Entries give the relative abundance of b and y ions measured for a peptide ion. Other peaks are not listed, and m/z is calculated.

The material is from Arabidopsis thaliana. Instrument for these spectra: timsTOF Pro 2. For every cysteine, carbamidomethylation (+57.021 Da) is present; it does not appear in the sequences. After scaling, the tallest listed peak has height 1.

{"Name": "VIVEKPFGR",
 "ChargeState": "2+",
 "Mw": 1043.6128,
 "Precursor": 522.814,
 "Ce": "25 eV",
 "data": [[441.27, 0.85, "b4"], [476.26, 0.73, "y4"], [604.36, 0.90, "y5"], [733.40, 1.00, "y6"], [832.47, 0.37, "y7"], [945.55, 0.96, "y8"]]}

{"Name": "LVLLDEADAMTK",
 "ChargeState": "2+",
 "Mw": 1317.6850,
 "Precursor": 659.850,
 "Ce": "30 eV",
 "data": [[326.24, 0.57, "b3"], [636.30, 0.18, "y6"], [683.40, 0.61, "b6"], [880.37, 1.00, "y8"], [993.46, 0.42, "y9"], [1106.54, 0.55, "y10"], [1205.61, 0.57, "y11"]]}

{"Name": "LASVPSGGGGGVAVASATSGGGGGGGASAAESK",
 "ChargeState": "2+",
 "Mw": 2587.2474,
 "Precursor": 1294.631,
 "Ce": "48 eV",
 "data": [[434.22, 0.97, "y4"], [468.28, 0.80, "b5"], [840.42, 0.60, "b11"], [939.49, 0.62, "b12"], [1010.53, 0.43, "b13"], [1062.48, 0.85, "y14"], [1109.59, 0.65, "b14"], [1180.63, 0.37, "b15"], [1479.67, 1.00, "y19"]]}

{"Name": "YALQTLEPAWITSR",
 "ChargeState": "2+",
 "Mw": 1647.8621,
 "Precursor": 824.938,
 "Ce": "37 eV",
 "data": [[235.11, 0.50, "b2"], [348.19, 0.34, "b3"], [363.20, 0.40, "y3"], [577.30, 0.29, "b5"], [690.38, 0.29, "b6"], [819.42, 0.12, "b7"], [830.45, 1.00, "y7"], [959.49, 0.14, "y8"], [1072.58, 0.34, "y9"], [1173.59, 0.08, "b10"], [1173.63, 0.68, "y10"], [1301.68, 0.24, "y11"]]}

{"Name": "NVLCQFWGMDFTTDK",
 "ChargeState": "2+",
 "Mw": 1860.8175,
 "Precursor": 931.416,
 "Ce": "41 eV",
 "data": [[327.20, 0.65, "b3"], [363.19, 0.54, "y3"], [464.24, 0.58, "y4"], [615.29, 1.00, "b5"], [726.33, 0.56, "y6"], [762.36, 0.94, "b6"], [857.37, 0.80, "y7"], [914.39, 0.45, "y8"], [1100.47, 0.47, "y9"], [1247.54, 0.36, "y10"], [1535.63, 0.49, "y12"], [1648.71, 0.25, "y13"]]}

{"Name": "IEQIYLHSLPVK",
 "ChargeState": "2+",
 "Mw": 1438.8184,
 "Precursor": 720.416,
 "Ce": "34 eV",
 "data": [[343.23, 0.75, "y3"], [371.19, 0.68, "b3"], [456.32, 0.61, "y4"], [484.28, 0.68, "b4"], [543.35, 0.46, "y5"], [647.34, 1.00, "b5"], [680.41, 0.67, "y6"], [793.49, 0.76, "y7"], [897.48, 0.38, "b7"], [956.56, 0.62, "y8"], [1069.64, 0.11, "y9"], [1097.60, 0.44, "b9"], [1197.70, 0.36, "y10"]]}

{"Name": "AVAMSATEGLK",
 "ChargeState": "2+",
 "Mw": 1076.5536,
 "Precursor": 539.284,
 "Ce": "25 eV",
 "data": [[242.15, 0.10, "b3"], [446.26, 0.23, "y4"], [547.31, 0.23, "y5"], [618.35, 0.16, "y6"], [705.38, 0.32, "y7"], [836.42, 0.44, "y8"], [907.46, 1.00, "y9"]]}

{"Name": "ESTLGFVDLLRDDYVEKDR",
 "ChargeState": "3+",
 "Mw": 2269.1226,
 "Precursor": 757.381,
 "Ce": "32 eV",
 "data": [[318.13, 0.39, "b3"], [405.21, 0.85, "y6^2"], [547.28, 1.00, "y4"], [598.29, 0.54, "y9^2"], [711.37, 0.62, "y11^2"], [768.89, 0.49, "y12^2"], [809.42, 0.26, "y6"], [818.42, 0.87, "y13^2"], [891.95, 0.73, "y14^2"], [920.47, 0.83, "y15^2"], [977.01, 0.67, "y16^2"], [1027.53, 0.64, "y17^2"]]}

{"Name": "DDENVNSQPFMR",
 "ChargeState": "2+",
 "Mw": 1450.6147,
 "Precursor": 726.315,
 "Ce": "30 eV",
 "data": [[231.06, 0.41, "b2"], [360.10, 0.36, "b3"], [474.15, 0.59, "b4"], [550.28, 1.00, "y4"], [573.22, 0.68, "b5"], [678.34, 0.31, "y5"], [687.26, 0.50, "b6"], [765.37, 0.43, "y6"], [774.29, 0.24, "b7"], [879.41, 0.59, "y7"], [902.35, 0.24, "b8"], [978.48, 0.24, "y8"], [1092.53, 0.25, "y9"], [1277.51, 0.09, "b11"]]}

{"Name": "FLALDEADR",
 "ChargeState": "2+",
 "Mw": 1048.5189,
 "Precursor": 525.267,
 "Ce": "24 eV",
 "data": [[261.16, 0.54, "b2"], [290.15, 0.50, "y2"], [332.20, 0.34, "b3"], [361.18, 0.08, "y3"], [445.28, 0.03, "b4"], [490.23, 0.32, "y4"], [605.25, 0.30, "y5"], [718.34, 0.24, "y6"], [789.37, 1.00, "y7"], [902.46, 0.27, "y8"]]}

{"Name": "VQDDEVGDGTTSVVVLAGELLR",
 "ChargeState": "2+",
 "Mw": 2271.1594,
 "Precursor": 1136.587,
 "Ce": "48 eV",
 "data": [[228.13, 0.78, "b2"], [587.35, 0.82, "y5"], [658.39, 0.63, "y6"], [686.30, 0.55, "b6"], [771.47, 0.71, "y7"], [870.54, 1.00, "y8"], [969.61, 0.76, "y9"], [1016.42, 1.00, "b10"], [1155.71, 0.93, "y11"], [1586.87, 0.93, "y16"]]}

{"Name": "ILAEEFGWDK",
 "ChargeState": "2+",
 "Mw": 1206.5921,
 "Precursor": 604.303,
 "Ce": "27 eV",
 "data": [[227.18, 1.00, "b2"], [505.24, 0.54, "y4"], [556.30, 0.60, "b5"], [652.31, 0.29, "y5"], [703.37, 0.47, "b6"], [781.35, 0.37, "y6"], [910.39, 0.23, "y7"], [981.43, 0.74, "y8"], [1094.52, 0.35, "y9"]]}